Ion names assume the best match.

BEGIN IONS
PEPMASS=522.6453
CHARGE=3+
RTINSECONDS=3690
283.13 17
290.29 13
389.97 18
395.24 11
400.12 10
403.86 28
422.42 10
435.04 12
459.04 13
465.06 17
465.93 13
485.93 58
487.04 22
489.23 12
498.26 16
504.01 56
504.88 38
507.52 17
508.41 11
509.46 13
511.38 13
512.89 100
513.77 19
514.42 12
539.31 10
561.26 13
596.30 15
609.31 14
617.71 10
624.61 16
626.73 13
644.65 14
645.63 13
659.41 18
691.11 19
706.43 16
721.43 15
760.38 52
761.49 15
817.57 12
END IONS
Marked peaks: 659.41 is y_5, 760.38 is y_6, 485.93 is y_8(2+), 626.73 is y_11(2+), 691.11 is y_12(2+), 596.30 is b_5, 403.86 is b_7(2+), 504.01 is b_9(2+), 761.49 is y_6 iso1
What it could be:
1) (+57.02)-KKPGQPITVQVWK (confidence 0.40)
2) K(+57.02)KPGQPITVQVWK (confidence 0.35)
3) KK(+57.02)PGQPITVQVWK (confidence 0.10)
The peaks do not settle the modification site.
From protein: Calpain-5 (CAPN5, A0A8C0P1B0)

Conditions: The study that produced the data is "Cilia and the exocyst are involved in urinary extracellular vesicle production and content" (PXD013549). The biological source of the sample is Canis lupus familiaris. The digestion used trypsin. The measurements were made on LTQ Orbitrap Elite. MS2 resolution: low (0.5 m/z tolerance).